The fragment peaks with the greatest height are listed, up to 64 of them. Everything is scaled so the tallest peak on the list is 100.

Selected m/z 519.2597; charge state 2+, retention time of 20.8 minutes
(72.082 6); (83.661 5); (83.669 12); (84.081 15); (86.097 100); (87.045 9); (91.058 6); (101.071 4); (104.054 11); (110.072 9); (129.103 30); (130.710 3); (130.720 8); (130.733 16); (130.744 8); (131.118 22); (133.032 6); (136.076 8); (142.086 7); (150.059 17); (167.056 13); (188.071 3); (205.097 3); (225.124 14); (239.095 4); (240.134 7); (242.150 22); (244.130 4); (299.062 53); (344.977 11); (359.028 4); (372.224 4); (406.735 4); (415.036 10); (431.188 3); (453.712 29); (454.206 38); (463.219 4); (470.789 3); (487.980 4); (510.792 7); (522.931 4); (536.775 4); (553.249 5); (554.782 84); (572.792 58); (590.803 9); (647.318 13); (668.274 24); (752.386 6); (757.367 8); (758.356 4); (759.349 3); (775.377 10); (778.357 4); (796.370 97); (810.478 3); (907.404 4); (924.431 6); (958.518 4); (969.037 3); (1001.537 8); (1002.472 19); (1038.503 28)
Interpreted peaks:
| m/z | ion |
|---|---|
| 84.08 | imm K-NH3 |
| 86.10 | imm L/I |
| 101.07 | imm Q |
| 104.05 | imm M |
| 150.06 | y1 |
| 225.12 | b2-NH3 |
| 242.15 | b2 |
| 372.22 | internal-KDK |
| 453.71 | y8-H2O^2 |
| 454.21 | y8-NH3^2 |
| 553.25 | y5 |
| 668.27 | y6 |
| 778.36 | y7-H2O |
| 796.37 | y7 |
| 907.40 | y8-NH3 |
| 924.43 | y8 |
Possible sequences: {"IQKDKSGMM": 0.99}
Mods: none
Formula: C42H76N12O14S2
Calculated mass: 1036.5045 Da
Precursor error: +0.3 ppm
Share of listed intensity explained: 41%
Source protein: Phosphatidylinositol 4-kinase alpha (PI4KA, P42356)
Position in protein: 925-933
Organism: Homo sapiens
Measured neutral mass: 1036.505 Da

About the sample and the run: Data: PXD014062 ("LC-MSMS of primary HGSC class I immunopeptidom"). Organism(s): Homo sapiens. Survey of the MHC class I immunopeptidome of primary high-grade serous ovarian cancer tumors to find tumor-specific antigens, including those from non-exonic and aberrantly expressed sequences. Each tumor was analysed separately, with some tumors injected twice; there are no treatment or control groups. Which protease was used? None; the peptides were measured undigested. Instrument used: Q Exactive HF.